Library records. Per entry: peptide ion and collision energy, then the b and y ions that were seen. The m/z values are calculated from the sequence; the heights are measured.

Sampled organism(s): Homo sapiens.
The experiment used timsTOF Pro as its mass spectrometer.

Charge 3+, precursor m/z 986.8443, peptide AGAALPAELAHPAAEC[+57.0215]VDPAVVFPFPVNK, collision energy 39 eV
200.103(63) [b3],
261.156(22) [y2],
271.140(77) [b4],
384.224(87) [b5],
457.277(69) [y4],
481.277(50) [b6],
552.314(53) [b7],
604.345(51) [y5],
607.850(95) [y11^2+],
665.364(90) [y12^2+],
681.357(37) [b8],
701.398(60) [y6],
765.872(76) [b16^2+],
794.441(69) [b9],
815.406(57) [b17^2+],
848.466(100) [y7],
859.435(54) [y15^2+],
872.920(45) [b18^2+],
921.446(59) [b19^2+],
947.535(45) [y8],
956.965(34) [b20^2+],
978.998(87) [y18^2+],
1002.537(64) [b11],
1006.499(61) [b21^2+],
1046.603(47) [y9],
1047.527(62) [y19^2+],
1056.033(10) [b22^2+],
1099.589(62) [b12],
1117.641(50) [y10],
1139.588(35) [y21^2+],
1214.693(20) [y11],
1288.154(70) [y24^2+],
1329.720(11) [y12],
1344.696(32) [y25^2+]

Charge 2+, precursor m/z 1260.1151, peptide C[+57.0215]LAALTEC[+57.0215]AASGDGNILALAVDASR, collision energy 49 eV
262.151(46) [y2],
274.122(52) [b2],
333.188(34) [y3],
345.159(23) [b3],
416.196(41) [b4],
448.215(35) [y4],
529.280(34) [b5],
547.283(35) [y5],
618.321(100) [y6],
630.328(39) [b6],
731.405(50) [y7],
759.371(5) [b7],
802.442(48) [y8],
915.526(22) [y9],
919.401(19) [b8],
990.438(22) [b9],
1028.610(21) [y10],
1061.475(34) [b10],
1148.507(30) [b11],
1199.674(13) [y12],
1320.556(6) [b13],
1458.755(20) [y15],
1600.829(20) [y17]

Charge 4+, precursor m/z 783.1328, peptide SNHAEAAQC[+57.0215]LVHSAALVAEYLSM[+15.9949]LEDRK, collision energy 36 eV
303.214(33) [y2],
339.141(46) [b3],
404.205(43) [y6^2+],
410.178(100) [b4],
418.241(53) [y3],
447.721(48) [y7^2+],
485.196(64) [b9^2+],
504.263(37) [y8^2+],
539.221(79) [b5],
541.738(31) [b10^2+],
547.283(44) [y4],
585.795(82) [y9^2+],
591.272(28) [b11^2+],
610.258(38) [b6],
650.316(28) [y10^2+],
659.802(7) [b12^2+],
660.367(49) [y5],
681.295(70) [b7],
685.835(26) [y11^2+],
703.318(53) [b13^2+],
774.355(71) [b15^2+],
807.403(90) [y6],
809.354(34) [b8],
830.897(38) [b16^2+],
880.431(46) [b17^2+],
894.435(66) [y7],
906.464(35) [y16^2+],
915.949(34) [b18^2+],
969.384(30) [b9],
974.993(28) [y17^2+],
980.471(56) [b19^2+],
1007.519(17) [y8],
1024.528(36) [y18^2+],
1062.002(24) [b20^2+],
1082.468(37) [b10],
1118.544(38) [b21^2+],
1170.582(28) [y9],
1181.537(17) [b11],
1296.151(40) [y23^2+],
1299.625(28) [y10]